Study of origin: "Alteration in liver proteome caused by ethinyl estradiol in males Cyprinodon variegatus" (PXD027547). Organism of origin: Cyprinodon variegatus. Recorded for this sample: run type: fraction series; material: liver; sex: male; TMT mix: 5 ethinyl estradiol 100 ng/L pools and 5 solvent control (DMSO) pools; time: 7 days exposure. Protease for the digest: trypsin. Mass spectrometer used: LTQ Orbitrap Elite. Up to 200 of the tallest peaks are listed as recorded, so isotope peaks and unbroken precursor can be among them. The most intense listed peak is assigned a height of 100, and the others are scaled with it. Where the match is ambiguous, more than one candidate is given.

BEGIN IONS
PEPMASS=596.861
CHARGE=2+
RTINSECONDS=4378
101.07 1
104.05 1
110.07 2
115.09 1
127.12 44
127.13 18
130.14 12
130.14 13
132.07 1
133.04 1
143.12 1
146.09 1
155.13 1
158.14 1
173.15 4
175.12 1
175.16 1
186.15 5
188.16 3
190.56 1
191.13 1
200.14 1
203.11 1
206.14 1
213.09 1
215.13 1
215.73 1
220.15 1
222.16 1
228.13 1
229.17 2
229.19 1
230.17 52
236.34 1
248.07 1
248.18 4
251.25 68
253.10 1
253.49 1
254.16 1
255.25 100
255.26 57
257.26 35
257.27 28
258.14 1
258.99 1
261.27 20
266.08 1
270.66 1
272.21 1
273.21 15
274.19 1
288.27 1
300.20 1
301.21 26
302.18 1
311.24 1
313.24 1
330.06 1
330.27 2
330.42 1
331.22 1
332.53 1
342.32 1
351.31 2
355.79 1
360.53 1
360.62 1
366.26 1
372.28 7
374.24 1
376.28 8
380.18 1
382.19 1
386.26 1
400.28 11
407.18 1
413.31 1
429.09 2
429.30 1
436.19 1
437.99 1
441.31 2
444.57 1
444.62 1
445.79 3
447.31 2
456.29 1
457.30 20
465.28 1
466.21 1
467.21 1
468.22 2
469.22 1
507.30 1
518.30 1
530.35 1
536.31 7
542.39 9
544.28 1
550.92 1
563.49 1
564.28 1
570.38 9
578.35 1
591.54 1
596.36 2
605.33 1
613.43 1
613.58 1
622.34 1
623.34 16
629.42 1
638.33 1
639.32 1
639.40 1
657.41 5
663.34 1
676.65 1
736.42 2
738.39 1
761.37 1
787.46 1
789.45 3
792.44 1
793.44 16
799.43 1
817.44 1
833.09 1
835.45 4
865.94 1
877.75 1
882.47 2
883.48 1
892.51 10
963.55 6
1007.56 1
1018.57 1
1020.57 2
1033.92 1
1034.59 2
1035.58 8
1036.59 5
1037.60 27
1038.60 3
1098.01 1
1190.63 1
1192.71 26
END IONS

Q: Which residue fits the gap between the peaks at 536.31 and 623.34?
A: The residue matching the gap of 87.03 is serine (S), residue mass 87.03.

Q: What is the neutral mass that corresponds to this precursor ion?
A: 1191.707 Da, found by subtracting 1.00728 from the m/z and multiplying the difference by 2.

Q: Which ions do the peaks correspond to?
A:
y1 +K[+229.1629]	376.28
y2 +C[+57.0215]	536.31
y3 +S	623.34
y4 +I	736.42
y5 +G	793.44
y6 +V	892.51
b1 +[+229.1629]-A	301.21
b2 +V	400.28
b3 +G	457.30
b4 +I	570.38
b5 +S	657.41
b6 +C[+57.0215]	817.44
y2-H2O	518.30
y3-H2O	605.33
b5-H2O	639.40
b6-H2O	799.43
a1	273.21
a2	372.28
a3	429.30
a4	542.39
a5	629.42
a6	789.45
parent	1192.71
int(GIS)	258.14
Imm-C(cam)	133.04
tag ion	230.17
tag reporter	127.12
tag reporter	127.13
tag reporter	130.14
tag reporter	130.14

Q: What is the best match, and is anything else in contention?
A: [+229.1629]-AVGISC[+57.0215]K[+229.1629] (prob. 0.99)